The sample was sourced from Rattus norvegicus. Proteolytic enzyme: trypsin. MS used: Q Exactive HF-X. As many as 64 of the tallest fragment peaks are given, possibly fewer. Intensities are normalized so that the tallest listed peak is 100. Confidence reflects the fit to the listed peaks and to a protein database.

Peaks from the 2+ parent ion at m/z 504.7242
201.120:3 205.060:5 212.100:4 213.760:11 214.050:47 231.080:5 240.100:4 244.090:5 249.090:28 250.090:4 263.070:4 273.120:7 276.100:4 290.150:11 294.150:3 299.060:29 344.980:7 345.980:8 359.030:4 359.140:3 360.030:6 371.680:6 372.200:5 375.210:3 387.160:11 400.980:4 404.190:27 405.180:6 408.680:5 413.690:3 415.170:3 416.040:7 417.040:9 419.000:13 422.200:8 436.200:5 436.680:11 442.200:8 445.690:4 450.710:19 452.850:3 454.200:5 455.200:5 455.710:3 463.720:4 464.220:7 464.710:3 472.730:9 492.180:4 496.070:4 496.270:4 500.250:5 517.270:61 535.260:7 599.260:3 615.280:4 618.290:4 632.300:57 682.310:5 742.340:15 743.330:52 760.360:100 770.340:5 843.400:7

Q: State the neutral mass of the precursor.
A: By the relation M = (m/z − 1.00728) × 2, M is 1007.434 Da.

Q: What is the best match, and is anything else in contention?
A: TM(+15.99)QDLNDR (prob. 0.99)

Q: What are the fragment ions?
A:
290.150: y2
404.190: y3
517.270: y4
632.300: y5
760.360: y6
454.200: y7++
249.090: b2
492.180: b4
273.120: y2-NH3
387.160: y3-NH3
500.250: y4-NH3
615.280: y5-NH3
742.340: y6-H2O
743.330: y6-NH3
371.680: y6-H2O++
843.400: y7-CH4SO
422.200: y7-CH4SO++
445.690: y7-NH3++
231.080: b2-H2O
359.140: b3-H2O
276.100: int. M(+15.99)Q